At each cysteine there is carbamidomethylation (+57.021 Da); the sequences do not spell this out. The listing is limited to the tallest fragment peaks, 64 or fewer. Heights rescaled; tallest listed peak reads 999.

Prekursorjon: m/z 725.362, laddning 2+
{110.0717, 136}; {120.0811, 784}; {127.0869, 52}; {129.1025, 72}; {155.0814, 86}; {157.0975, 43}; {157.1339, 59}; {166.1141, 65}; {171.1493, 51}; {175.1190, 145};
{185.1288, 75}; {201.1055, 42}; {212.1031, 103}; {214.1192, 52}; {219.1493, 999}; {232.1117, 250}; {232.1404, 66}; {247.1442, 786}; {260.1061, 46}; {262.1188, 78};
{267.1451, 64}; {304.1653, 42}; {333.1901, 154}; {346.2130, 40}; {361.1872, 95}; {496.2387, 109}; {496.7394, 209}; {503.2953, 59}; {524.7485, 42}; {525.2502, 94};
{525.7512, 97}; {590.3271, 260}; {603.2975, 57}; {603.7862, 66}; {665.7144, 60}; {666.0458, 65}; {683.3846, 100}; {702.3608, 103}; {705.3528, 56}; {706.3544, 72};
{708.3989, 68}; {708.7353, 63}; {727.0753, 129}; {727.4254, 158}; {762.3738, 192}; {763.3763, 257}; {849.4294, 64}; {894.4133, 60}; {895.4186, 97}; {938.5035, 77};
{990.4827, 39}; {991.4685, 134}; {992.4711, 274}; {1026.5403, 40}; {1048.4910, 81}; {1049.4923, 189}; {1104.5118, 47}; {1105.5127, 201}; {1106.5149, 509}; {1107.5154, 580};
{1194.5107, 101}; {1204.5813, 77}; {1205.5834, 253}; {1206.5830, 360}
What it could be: {"FVVGGPMGDSGLTGR": "confident"}
Molecular formula: C62H100N18O20S; Calculated mass: 1448.7082 Da; Bond coverage: 9 of 14; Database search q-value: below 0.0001; Order not fixed by the main ion series: F1-V2, G4-M7, G11-L12
Peaks accounted for: [(175.1190, "y1+ +R"), (232.1404, "y2+ +G"), (333.1901, "y3+ +T"), (503.2953, "y5+ +GL"), (590.3271, "y6+ +S"), (705.3528, "y7+ +D"), (762.3738, "y8+ +G"), (1104.5118, "y12+"), (247.1442, "b2+ +FV"), (346.2130, "b3+ +V"), (219.1493, "a2+"), (212.1031, "internal GGP"), (214.1192, "internal VGG"), (120.0811, "F immonium")]

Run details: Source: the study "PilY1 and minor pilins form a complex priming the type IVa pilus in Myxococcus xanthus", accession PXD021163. The sample analysed here came from Myxococcus xanthus DK 1622. Recorded for this sample: strain: DK1622 derivative. enzyme=trypsin. Tandem mass spectra were obtained on Q Exactive.